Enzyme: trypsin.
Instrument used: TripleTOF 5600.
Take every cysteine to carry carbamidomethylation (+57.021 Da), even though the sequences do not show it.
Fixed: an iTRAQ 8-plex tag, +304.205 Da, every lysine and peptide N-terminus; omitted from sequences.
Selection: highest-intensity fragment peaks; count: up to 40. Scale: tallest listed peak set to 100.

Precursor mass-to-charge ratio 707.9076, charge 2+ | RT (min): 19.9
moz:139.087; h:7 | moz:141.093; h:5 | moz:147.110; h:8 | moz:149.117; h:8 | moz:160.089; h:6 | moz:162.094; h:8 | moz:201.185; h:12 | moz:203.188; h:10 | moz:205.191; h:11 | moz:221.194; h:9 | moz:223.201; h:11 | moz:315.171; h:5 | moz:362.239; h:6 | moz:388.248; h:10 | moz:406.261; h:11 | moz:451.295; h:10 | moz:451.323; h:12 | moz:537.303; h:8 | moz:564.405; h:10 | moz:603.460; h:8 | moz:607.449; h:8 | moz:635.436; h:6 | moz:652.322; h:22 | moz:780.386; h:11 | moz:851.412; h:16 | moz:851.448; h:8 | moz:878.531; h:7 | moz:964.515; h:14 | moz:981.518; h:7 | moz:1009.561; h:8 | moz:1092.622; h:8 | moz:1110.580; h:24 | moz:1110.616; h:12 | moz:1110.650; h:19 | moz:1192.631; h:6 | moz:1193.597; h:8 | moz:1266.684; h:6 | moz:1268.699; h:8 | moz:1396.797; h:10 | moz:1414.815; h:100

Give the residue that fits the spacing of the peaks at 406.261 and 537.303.
The two peaks differ by 131.042; this matches methionine (M), residue mass 131.040.

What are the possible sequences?
TMDQALK (99%)

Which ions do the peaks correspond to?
{"451.323": "y1+ +K", "564.405": "y2+ +L", "635.436": "y3+ +A", "878.531": "y5+ +DQ", "1009.561": "y6+ +M", "406.261": "b1+ +T", "537.303": "b2+ +M", "652.322": "b3+ +D", "780.386": "b4+ +Q", "851.412": "b5+ +A", "964.515": "b6+ +L", "1414.815": "p+"}